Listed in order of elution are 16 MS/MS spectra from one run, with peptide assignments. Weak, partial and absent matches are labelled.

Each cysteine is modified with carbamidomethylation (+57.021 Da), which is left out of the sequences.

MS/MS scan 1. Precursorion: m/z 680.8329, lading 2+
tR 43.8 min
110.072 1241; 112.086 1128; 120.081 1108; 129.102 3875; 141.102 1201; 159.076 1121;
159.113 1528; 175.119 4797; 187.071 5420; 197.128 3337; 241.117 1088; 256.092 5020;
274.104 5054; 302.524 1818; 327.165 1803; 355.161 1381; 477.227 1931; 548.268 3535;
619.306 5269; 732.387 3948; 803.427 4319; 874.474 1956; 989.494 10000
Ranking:
- DASPM[Oxidation]SGPNRRR picked at isotope +1 - about even
Identified fragments:
110.072 1241 unknown; 112.086 1128 imm(R-NH3); 120.081 1108 unknown; 129.102 3875 unknown; 141.102 1201 unknown; 159.076 1121 a2;
159.113 1528 unknown; 175.119 4797 y1; 187.071 5420 b2; 197.128 3337 unknown; 241.117 1088 unknown; 256.092 5020 b3-H2O;
274.104 5054 b3; 302.524 1818 unknown; 327.165 1803 unknown; 355.161 1381 unknown; 477.227 1931 unknown; 548.268 3535 unknown;
619.306 5269 unknown; 732.387 3948 unknown; 803.427 4319 unknown; 874.474 1956 unknown; 989.494 10000 y8

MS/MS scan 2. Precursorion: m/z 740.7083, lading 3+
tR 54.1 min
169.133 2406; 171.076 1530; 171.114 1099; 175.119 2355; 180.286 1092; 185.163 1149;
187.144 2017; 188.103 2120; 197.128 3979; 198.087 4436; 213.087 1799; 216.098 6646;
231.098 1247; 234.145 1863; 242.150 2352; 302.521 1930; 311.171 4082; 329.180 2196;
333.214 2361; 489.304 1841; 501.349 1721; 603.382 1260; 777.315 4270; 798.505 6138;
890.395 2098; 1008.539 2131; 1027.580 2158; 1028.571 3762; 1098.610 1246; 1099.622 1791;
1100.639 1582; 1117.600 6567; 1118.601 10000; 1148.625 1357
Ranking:
- M[Oxidation]RNEETLTEAGGDPVLGVVSK picked at isotope +2 - highly likely
Residues the ladder does not order: M1-T6, T8-E9, G11-D13, P14-L16, G17-V18, S20-K21
Identified fragments:
169.133 2406 unknown; 171.076 1530 unknown; 171.114 1099 unknown; 175.119 2355 unknown; 180.286 1092 unknown; 185.163 1149 unknown;
187.144 2017 unknown; 188.103 2120 unknown; 197.128 3979 unknown; 198.087 4436 unknown; 213.087 1799 unknown; 216.098 6646 unknown;
231.098 1247 unknown; 234.145 1863 y2; 242.150 2352 unknown; 302.521 1930 unknown; 311.171 4082 unknown; 329.180 2196 unknown;
333.214 2361 y3; 489.304 1841 y5; 501.349 1721 unknown; 603.382 1260 unknown; 777.315 4270 b6; 798.505 6138 y8;
890.395 2098 b7; 1008.539 2131 unknown; 1027.580 2158 y11; 1028.571 3762 unknown; 1098.610 1246 y12; 1099.622 1791 y12 M+1;
1100.639 1582 unknown; 1117.600 6567 unknown; 1118.601 10000 unknown; 1148.625 1357 unknown

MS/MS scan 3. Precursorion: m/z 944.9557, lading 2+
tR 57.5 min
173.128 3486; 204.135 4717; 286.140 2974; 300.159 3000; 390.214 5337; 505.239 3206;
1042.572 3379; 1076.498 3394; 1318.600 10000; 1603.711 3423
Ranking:
- ATIGEVGNAEQSNIN[Deamidated]WGK - highly likely
Error: +0.3 ppm | Residues the ladder does not order: A1-I3, G4-V6, G7-A9, E10-I14, G17-K18
Identified fragments:
173.128 3486 unknown; 204.135 4717 y2; 286.140 2974 internal GEV; 300.159 3000 unknown; 390.214 5337 y3; 505.239 3206 y4;
1042.572 3379 unknown; 1076.498 3394 y9; 1318.600 10000 y12; 1603.711 3423 y15

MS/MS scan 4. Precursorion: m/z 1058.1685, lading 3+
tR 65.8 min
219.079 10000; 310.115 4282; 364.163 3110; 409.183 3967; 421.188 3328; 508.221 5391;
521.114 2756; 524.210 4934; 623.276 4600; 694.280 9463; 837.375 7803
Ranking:
- HGDVDVVDHVSFTVRPGETMSLVGESGCGK picked at isotope +1 - highly likely
Residues the ladder does not order: H1-D3, V7-D8, H9-V23, G24-E25, C28-K30
Identified fragments:
219.079 10000 internal MS; 310.115 4282 b3; 364.163 3110 y3; 409.183 3967 b4; 421.188 3328 y4; 508.221 5391 y5;
521.114 2756 unknown; 524.210 4934 b5; 623.276 4600 b6; 694.280 9463 y7; 837.375 7803 b8

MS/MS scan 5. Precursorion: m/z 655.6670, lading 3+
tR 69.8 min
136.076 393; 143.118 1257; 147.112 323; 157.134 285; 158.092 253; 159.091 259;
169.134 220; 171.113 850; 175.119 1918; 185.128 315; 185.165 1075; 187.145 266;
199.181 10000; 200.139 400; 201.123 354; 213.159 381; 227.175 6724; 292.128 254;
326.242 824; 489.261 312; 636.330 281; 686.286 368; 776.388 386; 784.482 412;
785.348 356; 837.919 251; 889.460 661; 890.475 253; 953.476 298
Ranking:
- ILVAGDGRNDIGM[Oxidation]FGWAR picked at isotope +1 - more likely than not
Identified fragments:
136.076 393 unknown; 143.118 1257 internal VA-CO; 147.112 323 unknown; 157.134 285 unknown; 158.092 253 y1-NH3; 159.091 259 imm(W);
169.134 220 unknown; 171.113 850 internal VA; 175.119 1918 y1; 185.128 315 unknown; 185.165 1075 internal LV-CO; 187.145 266 unknown;
199.181 10000 a2; 200.139 400 unknown; 201.123 354 unknown; 213.159 381 internal LV; 227.175 6724 b2; 292.128 254 unknown;
326.242 824 b3; 489.261 312 y4; 636.330 281 y5; 686.286 368 unknown; 776.388 386 y7-CH4SO; 784.482 412 unknown;
785.348 356 unknown; 837.919 251 unknown; 889.460 661 unknown; 890.475 253 unknown; 953.476 298 y8

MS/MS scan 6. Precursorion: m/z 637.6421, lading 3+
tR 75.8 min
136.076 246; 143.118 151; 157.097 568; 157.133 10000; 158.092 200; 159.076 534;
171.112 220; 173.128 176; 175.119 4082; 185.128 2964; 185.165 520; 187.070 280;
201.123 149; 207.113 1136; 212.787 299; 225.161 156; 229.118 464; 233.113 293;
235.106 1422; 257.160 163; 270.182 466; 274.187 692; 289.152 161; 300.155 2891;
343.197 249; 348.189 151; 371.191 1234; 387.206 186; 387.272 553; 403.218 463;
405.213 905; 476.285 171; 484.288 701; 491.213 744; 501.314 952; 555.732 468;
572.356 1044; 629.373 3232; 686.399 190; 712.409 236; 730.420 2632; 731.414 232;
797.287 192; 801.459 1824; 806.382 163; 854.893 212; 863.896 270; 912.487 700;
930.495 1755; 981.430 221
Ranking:
- ALDALSLSGDEATGANIVR plus a calcium ion in place of two protons (+37.947 Da), site not determined - highly likely
Identified fragments:
136.076 246 unknown; 143.118 151 unknown; 157.097 568 unknown; 157.133 10000 a2; 158.092 200 y1-NH3; 159.076 534 internal TG;
171.112 220 unknown; 173.128 176 internal LS-CO; 175.119 4082 y1; 185.128 2964 b2; 185.165 520 unknown; 187.070 280 internal DA;
201.123 149 internal LS; 207.113 1136 unknown; 212.787 299 unknown; 225.161 156 unknown; 229.118 464 internal LD; 233.113 293 unknown;
235.106 1422 unknown; 257.160 163 y2-NH3; 270.182 466 unknown; 274.187 692 y2; 289.152 161 unknown; 300.155 2891 b3;
343.197 249 a4; 348.189 151 unknown; 371.191 1234 b4; 387.206 186 unknown; 387.272 553 y3; 403.218 463 unknown;
405.213 905 unknown; 476.285 171 unknown; 484.288 701 y4-NH3; 491.213 744 unknown; 501.314 952 y4; 555.732 468 unknown;
572.356 1044 y5; 629.373 3232 y6; 686.399 190 unknown; 712.409 236 y7-H2O; 730.420 2632 y7; 731.414 232 unknown;
797.287 192 unknown; 801.459 1824 y8; 806.382 163 y16^2; 854.893 212 y17-H2O^2; 863.896 270 y17^2; 912.487 700 y9-H2O;
930.495 1755 y9; 981.430 221 unknown

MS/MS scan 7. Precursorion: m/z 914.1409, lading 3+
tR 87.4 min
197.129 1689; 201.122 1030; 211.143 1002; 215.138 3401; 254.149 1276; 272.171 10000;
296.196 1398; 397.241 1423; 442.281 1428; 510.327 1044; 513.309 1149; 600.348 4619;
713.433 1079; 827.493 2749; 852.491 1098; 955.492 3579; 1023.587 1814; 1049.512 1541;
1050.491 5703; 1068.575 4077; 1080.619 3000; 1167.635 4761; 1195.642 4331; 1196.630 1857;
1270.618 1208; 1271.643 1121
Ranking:
- GIGVRIEDDIVM[Oxidation]TEDGPVNLSAGIPR picked at isotope +1 - highly likely
Residues the ladder does not order: G1-D9, M12-E14, P17-N19, G23-I24, P25-R26
Identified fragments:
197.129 1689 internal PV; 201.122 1030 internal LS; 211.143 1002 internal IP; 215.138 3401 unknown; 254.149 1276 internal GPV; 272.171 10000 y2;
296.196 1398 unknown; 397.241 1423 unknown; 442.281 1428 y4; 510.327 1044 unknown; 513.309 1149 y5; 600.348 4619 y6;
713.433 1079 y7; 827.493 2749 unknown; 852.491 1098 unknown; 955.492 3579 b9; 1023.587 1814 y10; 1049.512 1541 unknown;
1050.491 5703 unknown; 1068.575 4077 b10; 1080.619 3000 y11; 1167.635 4761 b11; 1195.642 4331 y12; 1196.630 1857 unknown;
1270.618 1208 unknown; 1271.643 1121 unknown

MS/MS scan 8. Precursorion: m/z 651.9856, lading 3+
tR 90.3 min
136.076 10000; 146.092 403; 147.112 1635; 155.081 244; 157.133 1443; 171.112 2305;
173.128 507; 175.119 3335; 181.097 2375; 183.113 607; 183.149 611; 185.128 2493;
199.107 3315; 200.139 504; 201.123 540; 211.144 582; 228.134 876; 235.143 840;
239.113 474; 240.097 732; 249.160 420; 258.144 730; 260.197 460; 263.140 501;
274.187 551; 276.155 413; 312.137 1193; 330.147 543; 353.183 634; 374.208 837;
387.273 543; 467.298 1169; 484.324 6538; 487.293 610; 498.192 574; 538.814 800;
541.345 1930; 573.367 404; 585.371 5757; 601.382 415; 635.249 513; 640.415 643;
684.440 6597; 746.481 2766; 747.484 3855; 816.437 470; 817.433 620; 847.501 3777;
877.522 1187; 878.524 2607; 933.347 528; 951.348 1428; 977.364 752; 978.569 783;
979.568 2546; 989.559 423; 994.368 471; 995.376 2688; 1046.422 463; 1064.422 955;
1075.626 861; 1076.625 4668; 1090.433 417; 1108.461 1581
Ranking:
- LALPTESDNLYVTPLVR + an iron(III) ion in place of three protons (+52.911 Da) (site open) - highly likely
Identified fragments:
136.076 10000 imm(Y); 146.092 403 unknown; 147.112 1635 unknown; 155.081 244 unknown; 157.133 1443 a2; 171.112 2305 internal PT-CO;
173.128 507 internal VT-CO; 175.119 3335 y1; 181.097 2375 internal PT-H2O; 183.113 607 internal VT-H2O; 183.149 611 internal LP-CO; 185.128 2493 b2;
199.107 3315 internal PT; 200.139 504 internal NL-CO; 201.123 540 internal VT; 211.144 582 internal LP; 228.134 876 internal NL; 235.143 840 internal YV-CO;
239.113 474 unknown; 240.097 732 unknown; 249.160 420 unknown; 258.144 730 unknown; 260.197 460 unknown; 263.140 501 internal YV;
274.187 551 y2; 276.155 413 unknown; 312.137 1193 unknown; 330.147 543 unknown; 353.183 634 unknown; 374.208 837 unknown;
387.273 543 y3; 467.298 1169 y4-NH3; 484.324 6538 y4; 487.293 610 unknown; 498.192 574 unknown; 538.814 800 unknown;
541.345 1930 unknown; 573.367 404 unknown; 585.371 5757 y5; 601.382 415 unknown; 635.249 513 unknown; 640.415 643 unknown;
684.440 6597 y6; 746.481 2766 unknown; 747.484 3855 unknown; 816.437 470 unknown; 817.433 620 unknown; 847.501 3777 y7;
877.522 1187 unknown; 878.524 2607 unknown; 933.347 528 unknown; 951.348 1428 unknown; 977.364 752 unknown; 978.569 783 unknown;
979.568 2546 unknown; 989.559 423 unknown; 994.368 471 b9; 995.376 2688 unknown; 1046.422 463 unknown; 1064.422 955 unknown;
1075.626 861 unknown; 1076.625 4668 unknown; 1090.433 417 b10-NH3; 1108.461 1581 unknown

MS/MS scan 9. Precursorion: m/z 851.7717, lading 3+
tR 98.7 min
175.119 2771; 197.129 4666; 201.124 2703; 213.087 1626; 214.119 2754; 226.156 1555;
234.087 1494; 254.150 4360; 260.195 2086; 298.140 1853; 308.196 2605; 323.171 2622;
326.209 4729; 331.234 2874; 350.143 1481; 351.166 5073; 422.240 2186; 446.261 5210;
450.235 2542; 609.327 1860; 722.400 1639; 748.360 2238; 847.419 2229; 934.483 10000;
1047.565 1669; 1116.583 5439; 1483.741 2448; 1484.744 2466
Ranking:
- VNGPVVDIEFPHDSIPDIYN[Deamidated]ALK - highly likely
Error: +5.2 ppm | Protein: F0F1 ATP synthase subunit beta (atpD, A0ACD4B2A3) | Location: 21-43 | Residues the ladder does not order: V1-N2, G3-F10, P11-S14, P16-D17, L22-K23
Identified fragments:
175.119 2771 unknown; 197.129 4666 internal PV; 201.124 2703 internal SI; 213.087 1626 internal PD; 214.119 2754 b2; 226.156 1555 unknown;
234.087 1494 unknown; 254.150 4360 internal GPV; 260.195 2086 y2; 298.140 1853 unknown; 308.196 2605 unknown; 323.171 2622 unknown;
326.209 4729 unknown; 331.234 2874 y3; 350.143 1481 internal PHD; 351.166 5073 b4-NH3; 422.240 2186 unknown; 446.261 5210 y4;
450.235 2542 b5-NH3; 609.327 1860 y5; 722.400 1639 y6; 748.360 2238 unknown; 847.419 2229 unknown; 934.483 10000 y8;
1047.565 1669 y9; 1116.583 5439 y10-H2O; 1483.741 2448 y13; 1484.744 2466 y13 M+1

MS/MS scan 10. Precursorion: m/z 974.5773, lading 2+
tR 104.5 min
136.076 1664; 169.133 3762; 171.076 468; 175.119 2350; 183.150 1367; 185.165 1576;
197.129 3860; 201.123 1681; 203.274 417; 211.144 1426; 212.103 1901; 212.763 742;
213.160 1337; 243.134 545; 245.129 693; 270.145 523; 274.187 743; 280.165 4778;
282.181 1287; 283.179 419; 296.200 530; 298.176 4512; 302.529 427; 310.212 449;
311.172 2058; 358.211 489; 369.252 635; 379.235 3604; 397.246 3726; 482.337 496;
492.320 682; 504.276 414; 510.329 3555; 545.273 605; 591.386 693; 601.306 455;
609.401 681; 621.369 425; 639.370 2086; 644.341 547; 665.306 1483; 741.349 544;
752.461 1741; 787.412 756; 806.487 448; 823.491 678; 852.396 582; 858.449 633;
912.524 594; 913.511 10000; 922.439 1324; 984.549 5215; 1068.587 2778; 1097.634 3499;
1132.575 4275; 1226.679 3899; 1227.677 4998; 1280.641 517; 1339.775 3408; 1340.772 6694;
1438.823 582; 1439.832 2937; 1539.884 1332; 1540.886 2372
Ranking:
- LVPVTVIELAPNVVTQ[Deamidated]VR - highly likely
- LVPVTVIELAPN[Deamidated]VVTQVR - less likely
The peaks do not settle the modification site.
Error: -0.2 ppm | Protein: Large ribosomal subunit protein uL3 (rplC, A0AAJ5V914) | Location: 29-46 | Residues the ladder does not order: L1-V2, P11-V14, T15-Q16
Identified fragments for the first candidate:
136.076 1664 unknown; 169.133 3762 unknown; 171.076 468 unknown; 175.119 2350 y1; 183.150 1367 unknown; 185.165 1576 a2;
197.129 3860 unknown; 201.123 1681 unknown; 203.274 417 unknown; 211.144 1426 unknown; 212.103 1901 unknown; 212.763 742 unknown;
213.160 1337 b2; 243.134 545 unknown; 245.129 693 unknown; 270.145 523 unknown; 274.187 743 y2; 280.165 4778 internal PVT-H2O;
282.181 1287 internal LAP; 283.179 419 unknown; 296.200 530 internal VPV; 298.176 4512 internal PVT; 302.529 427 unknown; 310.212 449 b3;
311.172 2058 internal PNV; 358.211 489 unknown; 369.252 635 unknown; 379.235 3604 unknown; 397.246 3726 internal VPVT; 482.337 496 a5;
492.320 682 b5-H2O; 504.276 414 y4; 510.329 3555 b5; 545.273 605 unknown; 591.386 693 b6-H2O; 601.306 455 unknown;
609.401 681 b6; 621.369 425 unknown; 639.370 2086 internal PVTVIE; 644.341 547 unknown; 665.306 1483 unknown; 741.349 544 unknown;
752.461 1741 unknown; 787.412 756 unknown; 806.487 448 unknown; 823.491 678 unknown; 852.396 582 unknown; 858.449 633 unknown;
912.524 594 unknown; 913.511 10000 y8; 922.439 1324 unknown; 984.549 5215 y9; 1068.587 2778 unknown; 1097.634 3499 y10;
1132.575 4275 unknown; 1226.679 3899 y11; 1227.677 4998 y11 M+1; 1280.641 517 unknown; 1339.775 3408 y12; 1340.772 6694 unknown;
1438.823 582 y13; 1439.832 2937 unknown; 1539.884 1332 y14; 1540.886 2372 y14 M+1

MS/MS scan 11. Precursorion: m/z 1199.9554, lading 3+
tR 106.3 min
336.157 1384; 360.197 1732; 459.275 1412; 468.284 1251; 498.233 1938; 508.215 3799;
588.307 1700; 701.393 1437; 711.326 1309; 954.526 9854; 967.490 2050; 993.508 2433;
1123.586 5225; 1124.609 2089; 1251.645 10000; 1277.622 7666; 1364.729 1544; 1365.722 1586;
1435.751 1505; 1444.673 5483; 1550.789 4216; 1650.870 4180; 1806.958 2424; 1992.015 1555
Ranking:
- GTYGFKPELPAASGTEALGVVDALGAGVEHLEVGQR picked at isotope +2 - highly likely
Residues the ladder does not order: G1-L9, P10-V21, G25-A26, G27-V28, E29-H30, G34-R36
Identified fragments:
336.157 1384 unknown; 360.197 1732 y3; 459.275 1412 y4; 468.284 1251 internal KPEL; 498.233 1938 unknown; 508.215 3799 b5-H2O;
588.307 1700 y5; 701.393 1437 y6; 711.326 1309 unknown; 954.526 9854 unknown; 967.490 2050 y8; 993.508 2433 b9;
1123.586 5225 y10; 1124.609 2089 unknown; 1251.645 10000 y12; 1277.622 7666 unknown; 1364.729 1544 y13; 1365.722 1586 y13 M+1;
1435.751 1505 y14; 1444.673 5483 unknown; 1550.789 4216 y15; 1650.870 4180 unknown; 1806.958 2424 unknown; 1992.015 1555 unknown

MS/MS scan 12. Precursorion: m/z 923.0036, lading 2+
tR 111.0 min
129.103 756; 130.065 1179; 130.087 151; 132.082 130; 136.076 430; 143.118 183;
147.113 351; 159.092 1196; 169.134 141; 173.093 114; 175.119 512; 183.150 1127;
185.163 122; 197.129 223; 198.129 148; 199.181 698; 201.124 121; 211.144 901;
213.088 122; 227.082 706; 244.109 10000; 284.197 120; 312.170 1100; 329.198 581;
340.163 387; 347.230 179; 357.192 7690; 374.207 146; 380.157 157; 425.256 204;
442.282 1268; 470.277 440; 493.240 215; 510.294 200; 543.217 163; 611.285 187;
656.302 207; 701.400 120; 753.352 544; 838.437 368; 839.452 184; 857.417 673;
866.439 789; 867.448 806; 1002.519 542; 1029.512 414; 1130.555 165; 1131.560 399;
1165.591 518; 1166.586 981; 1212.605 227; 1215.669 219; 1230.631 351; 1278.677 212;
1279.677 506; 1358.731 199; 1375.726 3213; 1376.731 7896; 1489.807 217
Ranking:
- WGLIPLYN[Ammonia-loss]GPQIYTVK - about even
- WGLIPLYNGPQ[Ammonia-loss]IYTVK - less likely
The peaks do not settle the modification site.
Identified fragments for the first candidate:
129.103 756 y1-H2O; 130.065 1179 unknown; 130.087 151 y1-NH3; 132.082 130 unknown; 136.076 430 imm(Y); 143.118 183 unknown;
147.113 351 y1; 159.092 1196 imm(W); 169.134 141 unknown; 173.093 114 unknown; 175.119 512 unknown; 183.150 1127 internal IP-CO;
185.163 122 unknown; 197.129 223 unknown; 198.129 148 unknown; 199.181 698 unknown; 201.124 121 internal TV; 211.144 901 internal IP;
213.088 122 unknown; 227.082 706 unknown; 244.109 10000 b2; 284.197 120 internal GLI; 312.170 1100 unknown; 329.198 581 a3;
340.163 387 unknown; 347.230 179 y3; 357.192 7690 b3; 374.207 146 internal PLY; 380.157 157 internal N[Ammonia-loss]GPQ; 425.256 204 unknown;
442.282 1268 a4; 470.277 440 b4; 493.240 215 unknown; 510.294 200 y4; 543.217 163 unknown; 611.285 187 unknown;
656.302 207 unknown; 701.400 120 unknown; 753.352 544 unknown; 838.437 368 unknown; 839.452 184 unknown; 857.417 673 unknown;
866.439 789 unknown; 867.448 806 unknown; 1002.519 542 y9; 1029.512 414 unknown; 1130.555 165 unknown; 1131.560 399 unknown;
1165.591 518 y10; 1166.586 981 unknown; 1212.605 227 unknown; 1215.669 219 unknown; 1230.631 351 unknown; 1278.677 212 y11;
1279.677 506 unknown; 1358.731 199 unknown; 1375.726 3213 y12; 1376.731 7896 unknown; 1489.807 217 unknown

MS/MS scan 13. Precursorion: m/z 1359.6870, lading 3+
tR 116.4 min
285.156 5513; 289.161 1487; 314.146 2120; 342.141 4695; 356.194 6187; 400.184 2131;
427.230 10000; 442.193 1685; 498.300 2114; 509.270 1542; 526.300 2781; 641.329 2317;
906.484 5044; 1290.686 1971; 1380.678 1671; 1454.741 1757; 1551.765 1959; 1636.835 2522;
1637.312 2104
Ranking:
- LQNAVDYGLTAGIHSLDSDEVATWLDRVEAGNLYVNR picked at isotope +2 - about even
- LQNAVDYGLTAGIHSLDSDEVATWLDRVEAGN[Deamidated]LYVNR picked at isotope +1 - less likely
Deamidation and a 13C precursor both add about 1 Da.
Identified fragments for the first candidate:
285.156 5513 internal NAV; 289.161 1487 y2; 314.146 2120 internal QNA; 342.141 4695 unknown; 356.194 6187 b3; 400.184 2131 internal NAVD;
427.230 10000 b4; 442.193 1685 unknown; 498.300 2114 unknown; 509.270 1542 b5-NH3; 526.300 2781 b5; 641.329 2317 b6;
906.484 5044 y8; 1290.686 1971 y11; 1380.678 1671 unknown; 1454.741 1757 unknown; 1551.765 1959 unknown; 1636.835 2522 b16-NH3;
1637.312 2104 unknown

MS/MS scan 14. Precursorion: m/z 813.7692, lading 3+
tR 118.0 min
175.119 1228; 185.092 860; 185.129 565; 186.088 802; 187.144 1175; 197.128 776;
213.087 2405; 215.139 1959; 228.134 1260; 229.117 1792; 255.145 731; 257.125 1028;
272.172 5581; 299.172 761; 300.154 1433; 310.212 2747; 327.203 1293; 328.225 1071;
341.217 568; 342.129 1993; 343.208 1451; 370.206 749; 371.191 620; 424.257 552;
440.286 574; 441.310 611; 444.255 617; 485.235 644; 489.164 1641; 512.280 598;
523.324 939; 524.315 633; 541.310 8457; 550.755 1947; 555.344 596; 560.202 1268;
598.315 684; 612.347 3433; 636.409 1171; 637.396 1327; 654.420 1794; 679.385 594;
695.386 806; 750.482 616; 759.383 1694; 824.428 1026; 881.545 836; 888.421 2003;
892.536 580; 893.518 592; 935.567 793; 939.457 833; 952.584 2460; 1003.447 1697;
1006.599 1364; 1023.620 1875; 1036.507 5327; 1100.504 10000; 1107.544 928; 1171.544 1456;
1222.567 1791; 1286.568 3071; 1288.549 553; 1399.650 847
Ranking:
- LTILNVLNSAIDAPDEM[Oxidation]APTAPR picked at isotope +1 - highly likely
Protein: Polyribonucleotide nucleotidyltransferase (pnp, A0A4Y3QHG1) | Location: 572-594 | Residues the ladder does not order: L1-T2, L7-N8, S9-A10
Identified fragments:
175.119 1228 y1; 185.092 860 internal PD-CO; 185.129 565 internal AI; 186.088 802 unknown; 187.144 1175 a2; 197.128 776 b2-H2O;
213.087 2405 internal PD; 215.139 1959 b2; 228.134 1260 internal LN; 229.117 1792 internal ID; 255.145 731 y2-NH3; 257.125 1028 unknown;
272.172 5581 y2; 299.172 761 unknown; 300.154 1433 internal AID; 310.212 2747 b3-H2O; 327.203 1293 internal LNV; 328.225 1071 b3;
341.217 568 internal ILN; 342.129 1993 internal PDE; 343.208 1451 y3; 370.206 749 unknown; 371.191 620 y7-H2O^2; 424.257 552 unknown;
440.286 574 internal ILNV; 441.310 611 b4; 444.255 617 y4; 485.235 644 unknown; 489.164 1641 internal PDEM[Oxidation]; 512.280 598 unknown;
523.324 939 unknown; 524.315 633 unknown; 541.310 8457 y5; 550.755 1947 y10^2; 555.344 596 b5; 560.202 1268 internal PDEM[Oxidation]A;
598.315 684 unknown; 612.347 3433 y6; 636.409 1171 b6-H2O; 637.396 1327 b6-NH3; 654.420 1794 b6; 679.385 594 unknown;
695.386 806 y7-CH4SO; 750.482 616 b7-NH3; 759.383 1694 y7; 824.428 1026 y8-CH4SO; 881.545 836 b8; 888.421 2003 y8;
892.536 580 unknown; 893.518 592 unknown; 935.567 793 unknown; 939.457 833 y9-CH4SO; 952.584 2460 unknown; 1003.447 1697 y9;
1006.599 1364 unknown; 1023.620 1875 unknown; 1036.507 5327 y10-CH4SO; 1100.504 10000 y10; 1107.544 928 y11-CH4SO; 1171.544 1456 y11;
1222.567 1791 y12-CH4SO; 1286.568 3071 y12; 1288.549 553 unknown; 1399.650 847 y13

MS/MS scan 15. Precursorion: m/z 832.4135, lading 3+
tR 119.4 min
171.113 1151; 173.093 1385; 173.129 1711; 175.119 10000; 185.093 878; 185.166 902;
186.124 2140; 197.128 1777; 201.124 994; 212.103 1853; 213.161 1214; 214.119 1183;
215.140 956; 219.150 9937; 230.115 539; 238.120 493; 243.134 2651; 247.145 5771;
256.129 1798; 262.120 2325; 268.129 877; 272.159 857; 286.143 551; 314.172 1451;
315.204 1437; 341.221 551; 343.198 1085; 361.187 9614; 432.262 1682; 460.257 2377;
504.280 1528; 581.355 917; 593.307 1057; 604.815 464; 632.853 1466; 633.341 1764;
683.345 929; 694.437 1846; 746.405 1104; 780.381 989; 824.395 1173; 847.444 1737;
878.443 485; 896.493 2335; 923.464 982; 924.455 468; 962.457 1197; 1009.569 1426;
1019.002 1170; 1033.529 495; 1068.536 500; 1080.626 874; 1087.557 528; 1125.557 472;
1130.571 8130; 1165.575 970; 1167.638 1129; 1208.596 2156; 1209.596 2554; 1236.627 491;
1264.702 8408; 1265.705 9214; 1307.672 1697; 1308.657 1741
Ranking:
- VFNVIGEVLNLEPGETIEVTER, carrying a calcium ion in place of two protons (+37.947 Da) at an undetermined site - about even
Identified fragments:
171.113 1151 unknown; 173.093 1385 unknown; 173.129 1711 unknown; 175.119 10000 y1; 185.093 878 unknown; 185.166 902 unknown;
186.124 2140 unknown; 197.128 1777 unknown; 201.124 994 unknown; 212.103 1853 unknown; 213.161 1214 unknown; 214.119 1183 unknown;
215.140 956 unknown; 219.150 9937 a2; 230.115 539 unknown; 238.120 493 unknown; 243.134 2651 unknown; 247.145 5771 b2;
256.129 1798 unknown; 262.120 2325 unknown; 268.129 877 unknown; 272.159 857 unknown; 286.143 551 unknown; 314.172 1451 unknown;
315.204 1437 unknown; 341.221 551 internal LNL; 343.198 1085 unknown; 361.187 9614 b3; 432.262 1682 a4; 460.257 2377 b4;
504.280 1528 y4; 581.355 917 unknown; 593.307 1057 unknown; 604.815 464 unknown; 632.853 1466 unknown; 633.341 1764 unknown;
683.345 929 unknown; 694.437 1846 unknown; 746.405 1104 y6; 780.381 989 unknown; 824.395 1173 unknown; 847.444 1737 unknown;
878.443 485 unknown; 896.493 2335 unknown; 923.464 982 unknown; 924.455 468 unknown; 962.457 1197 unknown; 1009.569 1426 unknown;
1019.002 1170 unknown; 1033.529 495 unknown; 1068.536 500 unknown; 1080.626 874 unknown; 1087.557 528 unknown; 1125.557 472 unknown;
1130.571 8130 y10; 1165.575 970 unknown; 1167.638 1129 unknown; 1208.596 2156 unknown; 1209.596 2554 unknown; 1236.627 491 b11;
1264.702 8408 unknown; 1265.705 9214 unknown; 1307.672 1697 unknown; 1308.657 1741 unknown

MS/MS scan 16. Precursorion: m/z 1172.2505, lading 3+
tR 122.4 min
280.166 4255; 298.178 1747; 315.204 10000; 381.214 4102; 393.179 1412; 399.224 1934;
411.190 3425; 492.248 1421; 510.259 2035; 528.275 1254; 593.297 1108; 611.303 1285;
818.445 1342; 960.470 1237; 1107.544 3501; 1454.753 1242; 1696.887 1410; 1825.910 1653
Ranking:
- ETPTVTFADVAGADEAIEELHEIKEFLQDPAK picked at isotope +1 - about even
Identified fragments:
280.166 4255 unknown; 298.178 1747 y3-NH3; 315.204 10000 y3; 381.214 4102 unknown; 393.179 1412 unknown; 399.224 1934 internal TPTV;
411.190 3425 b4-H2O; 492.248 1421 unknown; 510.259 2035 b5-H2O; 528.275 1254 b5; 593.297 1108 unknown; 611.303 1285 b6-H2O;
818.445 1342 y7; 960.470 1237 unknown; 1107.544 3501 unknown; 1454.753 1242 y12; 1696.887 1410 y14; 1825.910 1653 y15

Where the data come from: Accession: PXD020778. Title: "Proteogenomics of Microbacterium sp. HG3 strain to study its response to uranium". Derived from Microbacterium sp. The sample: strain: HG3. Enzyme used for proteolysis: trypsin. Note that the instrument was Q Exactive HF.